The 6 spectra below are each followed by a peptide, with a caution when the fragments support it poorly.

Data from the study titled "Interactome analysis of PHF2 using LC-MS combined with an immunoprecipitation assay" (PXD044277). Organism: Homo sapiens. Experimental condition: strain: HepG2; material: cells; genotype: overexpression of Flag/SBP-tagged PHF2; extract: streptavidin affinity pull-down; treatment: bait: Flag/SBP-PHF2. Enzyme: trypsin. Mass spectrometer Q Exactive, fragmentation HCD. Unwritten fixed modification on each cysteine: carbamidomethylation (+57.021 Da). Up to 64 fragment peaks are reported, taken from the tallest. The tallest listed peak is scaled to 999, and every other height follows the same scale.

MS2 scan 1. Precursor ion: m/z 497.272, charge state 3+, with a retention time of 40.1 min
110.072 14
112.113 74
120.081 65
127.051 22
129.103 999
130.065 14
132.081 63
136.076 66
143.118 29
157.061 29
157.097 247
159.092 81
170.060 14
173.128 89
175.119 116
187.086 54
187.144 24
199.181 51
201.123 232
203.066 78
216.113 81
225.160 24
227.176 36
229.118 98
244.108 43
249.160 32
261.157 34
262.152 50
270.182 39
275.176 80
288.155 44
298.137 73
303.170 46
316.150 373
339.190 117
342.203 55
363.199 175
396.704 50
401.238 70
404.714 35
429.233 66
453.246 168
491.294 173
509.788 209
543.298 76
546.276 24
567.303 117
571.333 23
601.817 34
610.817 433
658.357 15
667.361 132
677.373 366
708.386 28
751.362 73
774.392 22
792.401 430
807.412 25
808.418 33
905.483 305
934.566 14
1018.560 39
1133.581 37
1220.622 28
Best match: GVISDILDWKTSR - near certain, 99%
Annotated peaks:
mz,ion
175.119,y1
262.152,y2
363.199,y3
491.294,y4
677.373,y5
339.190,y5++
792.401,y6
396.704,y6++
905.483,y7
453.246,y7++
1018.560,y8
509.788,y8++
567.303,y9++
1220.622,y10
610.817,y10++
667.361,y11++
157.097,b2
270.182,b3
774.392,y6-H2O
601.817,y10-H2O++
708.386,y12-NH3++
129.103,a2
173.128,int. IS-CO
199.181,int. IL-CO
201.123,int. IS
203.066,int. SD
227.176,int. IL
229.118,int. DI
316.150,int. ISD
342.203,int. DIL
429.233,int. ISDI
159.092,imm. W

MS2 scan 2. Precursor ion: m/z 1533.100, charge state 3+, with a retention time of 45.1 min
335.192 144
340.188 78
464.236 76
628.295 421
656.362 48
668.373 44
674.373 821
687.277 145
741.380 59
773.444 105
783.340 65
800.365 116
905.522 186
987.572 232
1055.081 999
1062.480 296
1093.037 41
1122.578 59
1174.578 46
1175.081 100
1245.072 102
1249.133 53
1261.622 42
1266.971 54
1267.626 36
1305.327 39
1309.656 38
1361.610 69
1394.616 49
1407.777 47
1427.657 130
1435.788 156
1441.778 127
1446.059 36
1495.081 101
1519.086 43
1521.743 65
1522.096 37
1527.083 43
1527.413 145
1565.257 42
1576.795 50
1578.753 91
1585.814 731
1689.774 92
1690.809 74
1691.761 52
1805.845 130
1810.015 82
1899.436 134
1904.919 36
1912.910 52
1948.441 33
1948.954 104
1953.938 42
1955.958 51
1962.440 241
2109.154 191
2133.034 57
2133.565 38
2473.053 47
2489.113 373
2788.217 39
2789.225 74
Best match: DFFNYLPLSSQDPAPVRECHDPSDRLVPELDTIVPLESTK - very likely, 90%
Annotated peaks:
mz,ion
335.192,y3
464.236,y4
674.373,y6
773.444,y7
987.572,y9
1441.778,y13
1810.015,y16
905.522,y16++
2109.154,y19
1055.081,y19++
1585.814,y28++
1899.436,y34++
1955.958,y35++
687.277,b5
800.365,b6
1427.657,b12
2489.113,b21
1245.072,b21++
2788.217,b24
1394.616,b24++
1578.753,b27++
1691.761,b29++
1805.845,b31++
1912.910,b33++
1962.440,b34++
656.362,y6-H2O
1576.795,y28-H2O++
783.340,b6-NH3
1953.938,b34-NH3++
1527.083,precursor-H2O+++
1527.413,precursor-NH3+++
340.188,int. PEL
628.295,int. PLSSQD
668.373,int. PSDRLV
2789.225,b24 iso1

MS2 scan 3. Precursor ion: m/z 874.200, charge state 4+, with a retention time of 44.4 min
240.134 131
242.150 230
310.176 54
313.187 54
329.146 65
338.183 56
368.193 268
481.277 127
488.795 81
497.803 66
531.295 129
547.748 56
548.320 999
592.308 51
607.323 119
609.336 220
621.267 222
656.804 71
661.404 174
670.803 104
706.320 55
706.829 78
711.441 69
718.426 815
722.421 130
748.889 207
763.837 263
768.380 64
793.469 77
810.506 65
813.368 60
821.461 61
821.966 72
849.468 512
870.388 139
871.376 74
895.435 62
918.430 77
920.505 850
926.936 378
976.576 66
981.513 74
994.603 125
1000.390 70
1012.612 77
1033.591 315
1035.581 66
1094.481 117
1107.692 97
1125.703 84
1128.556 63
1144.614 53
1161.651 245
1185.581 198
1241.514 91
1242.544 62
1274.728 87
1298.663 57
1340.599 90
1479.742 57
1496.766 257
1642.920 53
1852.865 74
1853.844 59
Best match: LQVEHPCTEM(ox)VADVNLPAAQLQIAMGIPLYR - near certain, 99%
Annotated peaks:
mz,ion
338.183,y2
548.320,y4
661.404,y5
718.426,y6
849.468,y7
920.505,y8
1033.591,y9
1161.651,y10
1274.728,y11
821.461,y15++
242.150,b2
607.323,b5
1094.481,b9
547.748,b9++
1241.514,b10
621.267,b10++
1340.599,b11
670.803,b11++
706.320,b12++
763.837,b13++
813.368,b14++
870.388,b15++
1852.865,b16
926.936,b16++
531.295,y4-NH3
1144.614,y10-NH3
918.430,b16-NH3++
240.134,int. PAA
313.187,int. AQL
329.146,int. DVN
368.193,int. PAAQ
481.277,int. PAAQL
609.336,int. PAAQLQ
821.966,y15++ iso1

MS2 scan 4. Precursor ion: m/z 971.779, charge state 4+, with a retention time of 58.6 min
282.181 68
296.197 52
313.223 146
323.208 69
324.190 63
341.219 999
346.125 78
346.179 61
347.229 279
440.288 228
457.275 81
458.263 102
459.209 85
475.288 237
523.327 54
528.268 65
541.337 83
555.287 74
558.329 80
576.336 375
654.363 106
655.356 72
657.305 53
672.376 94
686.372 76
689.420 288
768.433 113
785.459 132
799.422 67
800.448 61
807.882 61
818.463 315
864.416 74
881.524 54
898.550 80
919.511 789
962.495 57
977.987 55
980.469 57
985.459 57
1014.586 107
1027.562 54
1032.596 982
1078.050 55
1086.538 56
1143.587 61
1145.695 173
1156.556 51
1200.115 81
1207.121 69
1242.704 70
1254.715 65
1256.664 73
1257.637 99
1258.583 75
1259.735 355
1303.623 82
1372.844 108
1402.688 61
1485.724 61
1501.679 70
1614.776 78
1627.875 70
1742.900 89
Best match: NLLVTMLIDQLCGRDPTLTDELLNILTELTQLSK - near certain, 99%
Annotated peaks:
mz,ion
347.229,y3
475.288,y4
576.336,y5
689.420,y6
818.463,y7
919.511,y8
1032.596,y9
1145.695,y10
1259.735,y11
341.219,b3
440.288,b4
541.337,b5
672.376,b6
785.459,b7
898.550,b8
1254.715,b11
1627.875,b14
1742.900,b15
1200.115,b21++
457.275,y4-H2O
458.263,y4-NH3
558.329,y5-H2O
800.448,y7-H2O
1014.586,y9-H2O
1242.704,y11-NH3
323.208,b3-H2O
324.190,b3-NH3
523.327,b5-H2O
654.363,b6-H2O
655.356,b6-NH3
768.433,b7-NH3
881.524,b8-NH3
962.495,b17-NH3++
313.223,a3
346.125,int. TDE
346.179,int. TML
459.209,int. LTDE
528.268,int. PTLTD
657.305,int. PTLTDE

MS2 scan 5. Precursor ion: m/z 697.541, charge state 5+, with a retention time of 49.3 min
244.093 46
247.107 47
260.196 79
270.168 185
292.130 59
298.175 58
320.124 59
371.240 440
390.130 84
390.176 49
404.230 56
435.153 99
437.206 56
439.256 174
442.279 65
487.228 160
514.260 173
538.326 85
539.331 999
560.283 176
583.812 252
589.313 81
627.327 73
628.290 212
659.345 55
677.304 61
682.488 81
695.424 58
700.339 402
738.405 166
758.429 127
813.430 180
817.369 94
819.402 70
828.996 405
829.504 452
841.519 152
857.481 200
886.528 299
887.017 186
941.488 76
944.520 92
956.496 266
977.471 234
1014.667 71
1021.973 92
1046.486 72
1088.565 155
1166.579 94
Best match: AFENDVDALCNLRDFFNYLPLSSQDPAPVR - toss-up, 60%
Annotated peaks:
mz,ion
371.240,y3
442.279,y4
539.331,y5
270.168,y5++
583.812,y11++
817.369,b14++
1166.579,y20-NH3++
298.175,int. PLS
628.290,int. PLSSQD

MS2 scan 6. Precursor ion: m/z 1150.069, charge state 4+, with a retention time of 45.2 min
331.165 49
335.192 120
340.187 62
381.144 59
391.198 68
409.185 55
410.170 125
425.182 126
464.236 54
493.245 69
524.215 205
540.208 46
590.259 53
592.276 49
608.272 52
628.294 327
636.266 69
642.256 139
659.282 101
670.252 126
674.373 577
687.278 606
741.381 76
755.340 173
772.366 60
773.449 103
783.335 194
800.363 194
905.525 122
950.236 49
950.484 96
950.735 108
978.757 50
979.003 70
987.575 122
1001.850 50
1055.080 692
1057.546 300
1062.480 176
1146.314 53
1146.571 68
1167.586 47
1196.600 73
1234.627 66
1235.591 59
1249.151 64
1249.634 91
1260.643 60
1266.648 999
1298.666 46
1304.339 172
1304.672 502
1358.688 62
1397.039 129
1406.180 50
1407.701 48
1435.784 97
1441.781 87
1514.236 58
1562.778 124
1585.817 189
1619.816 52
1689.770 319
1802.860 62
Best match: DFFNYLPLSSQDPAPVRECHDPSDRLVPELDTIVPLESTK - very likely, 90%
Annotated peaks:
mz,ion
335.192,y3
464.236,y4
674.373,y6
773.449,y7
987.575,y9
1441.781,y13
905.525,y16++
1055.080,y19++
1585.817,y28++
1057.546,y28+++
1167.586,y31+++
1196.600,y32+++
1266.648,y34+++
1304.339,y35+++
1358.688,y36+++
410.170,b3
524.215,b4
687.278,b5
800.363,b6
670.252,b5-NH3
783.335,b6-NH3
659.282,a5
772.366,a6
340.187,int. PEL
391.198,int. NYL
409.185,int. FFN
425.182,int. FNY
628.294,int. PLSSQD
1304.672,y35+++ iso1